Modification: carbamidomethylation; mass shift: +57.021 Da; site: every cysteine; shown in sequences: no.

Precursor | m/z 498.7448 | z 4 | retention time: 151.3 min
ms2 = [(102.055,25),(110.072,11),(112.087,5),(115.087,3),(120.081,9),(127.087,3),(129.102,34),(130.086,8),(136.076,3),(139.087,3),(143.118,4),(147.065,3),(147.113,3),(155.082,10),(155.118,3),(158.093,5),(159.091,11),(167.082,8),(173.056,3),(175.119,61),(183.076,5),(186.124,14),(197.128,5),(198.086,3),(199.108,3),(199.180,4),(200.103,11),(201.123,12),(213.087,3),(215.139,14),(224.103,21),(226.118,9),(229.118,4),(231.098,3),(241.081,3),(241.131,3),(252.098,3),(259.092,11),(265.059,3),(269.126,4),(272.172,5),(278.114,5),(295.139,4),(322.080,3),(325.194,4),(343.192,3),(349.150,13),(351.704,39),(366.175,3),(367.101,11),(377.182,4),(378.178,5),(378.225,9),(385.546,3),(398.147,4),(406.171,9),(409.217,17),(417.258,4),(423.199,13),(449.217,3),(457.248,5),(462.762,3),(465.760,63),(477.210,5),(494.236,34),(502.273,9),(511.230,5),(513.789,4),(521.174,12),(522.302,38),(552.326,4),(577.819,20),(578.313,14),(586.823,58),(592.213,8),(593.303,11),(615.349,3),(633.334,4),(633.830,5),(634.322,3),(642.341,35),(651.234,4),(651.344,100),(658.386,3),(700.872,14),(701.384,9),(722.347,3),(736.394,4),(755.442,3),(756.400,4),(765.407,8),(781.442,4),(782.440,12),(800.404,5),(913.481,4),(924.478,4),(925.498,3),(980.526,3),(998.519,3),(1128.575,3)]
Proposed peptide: AQS(ph)PGAVEEILDRENKR
Confidence: firm
Modifications: phosphorylation on S3
Chemical formula: C79H135N26O32P
Calculated monoisotopic mass: 1990.9473 Da
Precursor error: +1.4 ppm
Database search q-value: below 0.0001
Taxon: Homo sapiens
Precursor neutral mass: 1990.950 Da
Labelled peaks: 102.06 [imm. E], 112.09 [imm. R-NH3], 127.09 [PG-CO internal], 155.08 [PG internal], 158.09 [y1-NH3], 175.12 [y1], 183.08 [b2-NH3], 200.10 [b2], 201.12 [VE-CO internal], 226.12 [PGA internal], 229.12 [VE internal], 231.10 [EE-CO internal], 241.08 [EE-H2O internal], 259.09 [EE internal], 265.06 [S(ph)P internal], 269.13 [b3-H3PO4], 322.08 [S(ph)PG internal], 343.19 [y5-NH3^2], 351.70 [y5^2], 366.18 [b4-H3PO4], 367.10 [b3], 409.22 [y6^2], 417.26 [y3], 423.20 [b5-H3PO4], 457.25 [y7-NH3^2], 465.76 [y7^2], 513.79 [y8-NH3^2], 521.17 [b5], 522.30 [y8^2], 577.82 [y9-H2O^2], 578.31 [y9-NH3^2], 586.82 [y9^2], 592.21 [b6], 593.30 [b7-H3PO4], 642.34 [y10-H2O^2], 651.34 [y10^2], 700.87 [y11^2], 722.35 [b8-H3PO4], 736.39 [y12^2], 756.40 [y13-NH3^2], 800.40 [y6-NH3], 913.48 [y7-NH3]

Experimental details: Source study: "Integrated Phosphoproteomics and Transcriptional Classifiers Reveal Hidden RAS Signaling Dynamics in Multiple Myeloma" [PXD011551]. The analysed material came from Homo sapiens. The sample: health: multiple myeloma; strain: AMO-1; extract: phosphopeptide enrichment (Fe3+-IMAC). The peptides result from digestion with trypsin. Setup: Q Exactive Plus, HCD.